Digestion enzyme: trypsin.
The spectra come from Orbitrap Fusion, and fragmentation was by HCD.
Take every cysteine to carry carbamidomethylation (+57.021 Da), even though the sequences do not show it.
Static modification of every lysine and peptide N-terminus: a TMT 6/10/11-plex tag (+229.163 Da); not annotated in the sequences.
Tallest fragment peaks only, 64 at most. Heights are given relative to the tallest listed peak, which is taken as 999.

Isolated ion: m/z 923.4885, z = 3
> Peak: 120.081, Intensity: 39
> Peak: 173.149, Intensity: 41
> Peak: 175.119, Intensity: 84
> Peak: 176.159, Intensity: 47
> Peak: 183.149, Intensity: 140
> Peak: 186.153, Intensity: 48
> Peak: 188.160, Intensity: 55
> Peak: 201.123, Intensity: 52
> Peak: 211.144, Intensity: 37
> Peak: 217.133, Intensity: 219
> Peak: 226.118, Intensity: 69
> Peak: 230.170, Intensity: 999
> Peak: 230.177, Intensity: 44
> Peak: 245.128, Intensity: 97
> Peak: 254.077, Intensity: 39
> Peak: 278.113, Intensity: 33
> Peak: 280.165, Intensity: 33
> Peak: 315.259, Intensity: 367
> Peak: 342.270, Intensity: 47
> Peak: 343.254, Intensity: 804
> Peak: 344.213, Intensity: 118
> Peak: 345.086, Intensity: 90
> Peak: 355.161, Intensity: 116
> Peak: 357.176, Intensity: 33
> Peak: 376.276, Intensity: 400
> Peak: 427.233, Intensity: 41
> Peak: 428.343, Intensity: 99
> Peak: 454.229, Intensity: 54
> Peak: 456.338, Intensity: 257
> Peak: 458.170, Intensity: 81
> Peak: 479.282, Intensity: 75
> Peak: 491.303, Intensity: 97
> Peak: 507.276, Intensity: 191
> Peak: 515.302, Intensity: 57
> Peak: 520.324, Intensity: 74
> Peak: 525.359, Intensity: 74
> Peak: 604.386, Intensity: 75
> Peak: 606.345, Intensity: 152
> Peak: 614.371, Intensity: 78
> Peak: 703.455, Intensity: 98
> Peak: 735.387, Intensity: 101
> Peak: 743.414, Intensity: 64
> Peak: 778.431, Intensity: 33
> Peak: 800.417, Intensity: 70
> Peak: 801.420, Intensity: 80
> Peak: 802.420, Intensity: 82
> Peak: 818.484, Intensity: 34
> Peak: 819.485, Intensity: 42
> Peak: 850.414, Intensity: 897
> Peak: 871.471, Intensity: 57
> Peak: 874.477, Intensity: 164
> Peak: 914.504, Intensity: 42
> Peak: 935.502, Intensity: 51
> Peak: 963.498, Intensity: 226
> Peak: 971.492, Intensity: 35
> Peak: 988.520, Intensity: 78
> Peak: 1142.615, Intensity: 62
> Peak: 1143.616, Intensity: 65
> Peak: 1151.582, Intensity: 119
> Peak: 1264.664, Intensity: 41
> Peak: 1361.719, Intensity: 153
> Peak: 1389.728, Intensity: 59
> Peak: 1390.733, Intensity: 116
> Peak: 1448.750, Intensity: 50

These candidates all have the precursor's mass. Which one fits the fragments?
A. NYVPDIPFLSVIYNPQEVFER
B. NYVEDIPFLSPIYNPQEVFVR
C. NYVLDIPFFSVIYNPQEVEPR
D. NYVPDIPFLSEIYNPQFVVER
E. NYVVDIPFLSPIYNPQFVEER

The peptide is NYVEDIPFLSPIYNPQEVFVR (B).

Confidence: confident
Peak assignments: 175.119 is y1+; 520.324 is y4+; 874.477 is y7+; 988.520 is y8+; 1151.582 is y9+; 1264.664 is y10+; 1361.719 is y11+; 1448.750 is y12+; 344.213 is b1+; 507.276 is b2+; 606.345 is b3+; 735.387 is b4+; 850.414 is b5+; 963.498 is b6+; 971.492 is y8-NH3+; 1389.728 is b10-H2O+; 479.282 is a2+; 935.502 is a6+; 355.161 is int(PQE); 357.176 is int(QEV); 454.229 is int(PQEV); 120.081 is immonium F; 230.170 is whole tag